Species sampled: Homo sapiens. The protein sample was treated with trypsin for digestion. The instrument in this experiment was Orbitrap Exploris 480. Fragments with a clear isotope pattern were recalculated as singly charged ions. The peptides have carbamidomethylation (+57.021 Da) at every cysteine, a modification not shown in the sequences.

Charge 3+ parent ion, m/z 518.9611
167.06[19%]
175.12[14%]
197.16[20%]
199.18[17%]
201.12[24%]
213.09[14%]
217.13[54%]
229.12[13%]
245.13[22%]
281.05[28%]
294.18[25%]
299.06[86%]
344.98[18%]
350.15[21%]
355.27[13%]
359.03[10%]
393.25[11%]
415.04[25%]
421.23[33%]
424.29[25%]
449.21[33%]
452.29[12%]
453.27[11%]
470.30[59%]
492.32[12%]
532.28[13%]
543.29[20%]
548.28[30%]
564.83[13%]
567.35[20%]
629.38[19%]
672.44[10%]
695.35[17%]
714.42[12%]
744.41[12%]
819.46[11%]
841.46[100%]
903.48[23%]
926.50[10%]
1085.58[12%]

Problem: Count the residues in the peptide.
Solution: Residues: 13.

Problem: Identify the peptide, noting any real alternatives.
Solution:
1. KLLDPFPDHVVFK, 99%

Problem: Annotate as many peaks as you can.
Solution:
y7	841.46
b4	470.30
internal PF-CO	217.13
y7++	421.23
internal PDHV	449.21
internal PDHVV	548.28
y2	294.18
internal LD-CO	201.12
internal PF	245.13
internal PDH	350.15
y9++	543.29
b5	567.35
y5	629.38
internal PDHVVF	695.35
internal DP	213.09
b3	355.27
internal LD	229.12
b9++	532.28
y9	1085.58
b6	714.42
y6	744.41
b4-H2O	452.29
y4	492.32
b4-NH3	453.27
y3	393.25
b8	926.50

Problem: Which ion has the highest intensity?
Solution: It is y7 at m/z 841.46: the last 7 residues (PDHVVFK), charge 1+.

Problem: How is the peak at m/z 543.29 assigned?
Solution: The peak at m/z 543.29 is the ion y9++, which here means the last 9 residues (PFPDHVVFK), charge 2+.

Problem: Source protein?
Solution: Serine-protein kinase ATM (ATM, Q13315), residues 1560 to 1572.

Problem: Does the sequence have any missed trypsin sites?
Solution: Cleavage did not occur after K1; the total is 1.